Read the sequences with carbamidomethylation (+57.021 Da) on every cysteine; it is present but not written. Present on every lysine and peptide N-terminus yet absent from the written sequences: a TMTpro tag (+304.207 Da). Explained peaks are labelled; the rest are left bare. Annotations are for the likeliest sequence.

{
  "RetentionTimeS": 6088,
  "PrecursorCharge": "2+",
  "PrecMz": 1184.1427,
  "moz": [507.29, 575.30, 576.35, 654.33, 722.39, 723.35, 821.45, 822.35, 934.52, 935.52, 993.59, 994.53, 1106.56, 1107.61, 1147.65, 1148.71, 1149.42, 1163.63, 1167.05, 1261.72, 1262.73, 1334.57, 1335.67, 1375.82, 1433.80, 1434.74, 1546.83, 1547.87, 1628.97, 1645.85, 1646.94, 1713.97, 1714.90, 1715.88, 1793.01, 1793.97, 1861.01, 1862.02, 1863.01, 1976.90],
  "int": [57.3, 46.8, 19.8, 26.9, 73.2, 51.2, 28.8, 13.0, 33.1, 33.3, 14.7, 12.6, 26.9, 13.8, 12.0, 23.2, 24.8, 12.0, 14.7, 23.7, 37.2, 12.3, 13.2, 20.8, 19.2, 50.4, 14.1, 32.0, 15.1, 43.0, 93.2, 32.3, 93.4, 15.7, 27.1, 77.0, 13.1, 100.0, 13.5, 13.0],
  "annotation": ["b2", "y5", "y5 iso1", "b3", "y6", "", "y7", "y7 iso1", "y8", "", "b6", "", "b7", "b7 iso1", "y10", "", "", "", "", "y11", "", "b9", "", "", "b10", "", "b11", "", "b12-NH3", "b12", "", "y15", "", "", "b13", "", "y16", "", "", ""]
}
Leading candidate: SDFPNQINNVLVFPGVFR (confident, 99%)
Theoretical neutral mass: 2366.2708 Da
Explained intensity: 44%
Bonds covered: 10 of 17
Neutral mass: 2366.271 Da
Residues whose order the peaks leave open: S1-D2, P4-Q6, P14-R18

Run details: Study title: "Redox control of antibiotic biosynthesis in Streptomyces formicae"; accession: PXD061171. Taxon: Streptomyces formicae. Sample details: material: whole-cell biomass; medium: SFM agar; time: 5 days growth. Protein cleavage by trypsin. Instrument: Orbitrap Eclipse; fragmentation: CID. Expect fragment mass errors of up to 0.5 m/z.